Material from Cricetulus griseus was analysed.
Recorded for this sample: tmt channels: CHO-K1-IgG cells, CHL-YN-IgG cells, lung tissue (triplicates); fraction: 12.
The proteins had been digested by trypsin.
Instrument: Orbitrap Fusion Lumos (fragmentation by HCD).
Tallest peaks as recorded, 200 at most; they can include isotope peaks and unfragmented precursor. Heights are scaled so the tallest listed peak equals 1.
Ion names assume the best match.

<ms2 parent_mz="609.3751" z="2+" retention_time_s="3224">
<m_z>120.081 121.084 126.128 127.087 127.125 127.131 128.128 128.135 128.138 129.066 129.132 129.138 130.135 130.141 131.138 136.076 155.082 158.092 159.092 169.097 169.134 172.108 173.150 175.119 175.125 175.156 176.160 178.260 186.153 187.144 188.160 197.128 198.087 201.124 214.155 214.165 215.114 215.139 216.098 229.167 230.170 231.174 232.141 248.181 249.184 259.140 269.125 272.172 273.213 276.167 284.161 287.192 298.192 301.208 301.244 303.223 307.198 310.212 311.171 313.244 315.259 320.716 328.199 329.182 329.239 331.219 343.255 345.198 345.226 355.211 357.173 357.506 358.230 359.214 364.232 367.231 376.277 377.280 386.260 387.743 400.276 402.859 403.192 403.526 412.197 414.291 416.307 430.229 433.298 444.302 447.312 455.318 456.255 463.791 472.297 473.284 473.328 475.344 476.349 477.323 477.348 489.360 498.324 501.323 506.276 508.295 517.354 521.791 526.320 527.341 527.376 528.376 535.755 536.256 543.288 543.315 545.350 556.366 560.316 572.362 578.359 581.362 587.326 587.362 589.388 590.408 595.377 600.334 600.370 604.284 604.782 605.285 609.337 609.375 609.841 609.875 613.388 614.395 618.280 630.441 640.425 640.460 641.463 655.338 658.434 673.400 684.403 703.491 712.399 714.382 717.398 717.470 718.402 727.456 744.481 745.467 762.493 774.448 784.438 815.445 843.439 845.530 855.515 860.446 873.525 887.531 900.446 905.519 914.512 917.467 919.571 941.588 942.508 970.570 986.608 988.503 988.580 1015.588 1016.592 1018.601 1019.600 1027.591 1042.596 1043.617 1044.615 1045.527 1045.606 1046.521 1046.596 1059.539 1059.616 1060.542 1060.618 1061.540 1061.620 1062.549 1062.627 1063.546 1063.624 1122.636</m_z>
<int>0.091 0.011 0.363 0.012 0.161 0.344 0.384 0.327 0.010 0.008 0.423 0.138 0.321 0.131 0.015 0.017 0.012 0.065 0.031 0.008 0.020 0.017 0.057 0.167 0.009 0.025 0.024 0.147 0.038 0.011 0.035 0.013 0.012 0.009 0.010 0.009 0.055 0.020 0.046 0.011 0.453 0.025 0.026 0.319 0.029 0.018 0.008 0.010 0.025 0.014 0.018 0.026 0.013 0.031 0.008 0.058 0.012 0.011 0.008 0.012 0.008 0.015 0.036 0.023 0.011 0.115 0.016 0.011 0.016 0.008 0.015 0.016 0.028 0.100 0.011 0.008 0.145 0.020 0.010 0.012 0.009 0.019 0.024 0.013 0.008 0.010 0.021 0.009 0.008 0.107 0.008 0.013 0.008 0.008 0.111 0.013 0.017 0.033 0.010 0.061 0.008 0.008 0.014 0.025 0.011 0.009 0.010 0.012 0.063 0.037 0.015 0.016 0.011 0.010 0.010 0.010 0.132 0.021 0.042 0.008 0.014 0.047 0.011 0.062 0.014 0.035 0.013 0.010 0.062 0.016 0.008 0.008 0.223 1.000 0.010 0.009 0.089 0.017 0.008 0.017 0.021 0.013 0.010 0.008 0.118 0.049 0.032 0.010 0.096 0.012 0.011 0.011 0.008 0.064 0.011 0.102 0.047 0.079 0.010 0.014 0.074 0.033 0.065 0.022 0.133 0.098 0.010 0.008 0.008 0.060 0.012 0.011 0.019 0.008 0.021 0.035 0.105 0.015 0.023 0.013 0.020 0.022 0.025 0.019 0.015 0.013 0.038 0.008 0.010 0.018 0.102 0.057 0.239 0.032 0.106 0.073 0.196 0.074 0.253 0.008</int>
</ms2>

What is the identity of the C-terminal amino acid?
R = arginine.

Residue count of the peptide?
9 amino acid residues.

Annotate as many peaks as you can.
  175.119 y1 +R
  232.141 y2 +G
  345.226 y3 +I
  473.284 y4 +Q
  560.316 y5 +S
  673.400 y6 +L
  774.448 y7 +T
  887.531 y8 +L
  331.219 b1 +(+229.16)-T
  444.302 b2 +L
  545.350 b3 +T
  658.434 b4 +L
  745.467 b5 +S
  873.525 b6 +Q
  986.608 b7 +I
  158.092 y1-NH3
  215.114 y2-NH3
  328.199 y3-NH3
  456.255 y4-NH3
  543.288 y5-NH3
  527.341 b3-H2O
  640.425 b4-H2O
  727.456 b5-H2O
  855.515 b6-H2O
  303.223 a1
  416.307 a2
  517.354 a3
  630.441 a4
  717.470 a5
  845.530 a6
  600.370 precursor-H2O 2+
  609.375 precursor 2+
  311.171 int LSQ-H2O
  329.182 int LSQ
  430.229 int TLSQ
  230.170 tag ion
  126.128 reporter ion
  127.125 reporter ion
  127.131 reporter ion
  128.128 reporter ion
  128.135 reporter ion
  128.138 reporter ion
  129.132 reporter ion
  129.138 reporter ion
  130.135 reporter ion
  130.141 reporter ion
  131.138 reporter ion
  231.174 tag ion 13C
  609.875 precursor 2+ 13C

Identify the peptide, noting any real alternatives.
{"(+229.16)-TLTLSQIGR": "confident, 99%"}

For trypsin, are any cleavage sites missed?
Zero missed sites.

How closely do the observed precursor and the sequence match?
The m/z calculates to 609.3744, so the error is +1.2 ppm.

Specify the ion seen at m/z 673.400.
It is y6 at m/z 673.400: the last 6 residues (LSQIGR), charge 1+.

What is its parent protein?
26S proteasome non-ATPase regulatory subunit 5 (Psmd5, A0A8C2LA61), residues 101 to 109 (other genes whose proteins hold it: 1).